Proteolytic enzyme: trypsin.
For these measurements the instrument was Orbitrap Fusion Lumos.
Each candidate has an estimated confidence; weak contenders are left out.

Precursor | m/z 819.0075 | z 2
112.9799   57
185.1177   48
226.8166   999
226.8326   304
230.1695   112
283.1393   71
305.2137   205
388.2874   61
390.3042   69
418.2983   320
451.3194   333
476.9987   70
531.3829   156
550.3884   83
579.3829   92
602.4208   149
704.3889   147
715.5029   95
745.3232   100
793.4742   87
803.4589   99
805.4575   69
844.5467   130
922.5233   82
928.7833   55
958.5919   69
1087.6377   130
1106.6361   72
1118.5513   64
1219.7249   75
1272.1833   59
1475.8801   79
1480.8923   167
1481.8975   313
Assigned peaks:
tag ion	305.2137
a1	390.3042
b1	418.2983
y1	451.3194
b2	531.3829
y2	550.3884
b3	602.4208
b4	715.5029
y4	793.4742
b5	844.5467
y5	922.5233
b6	958.5919
b7	1087.6377
y7	1106.6361
y8	1219.7249
Proposed peptide: (tmtpro)-LLALENEVK(tmtpro) (prob. 99%)
Formula: C62[13C]14H131N13[15N]4O21
Calculated mass: 1636.0057 Da
Mass error: -3.2 ppm
Cleavages seen: 8 of 8
Observed mass: 1636.000 Da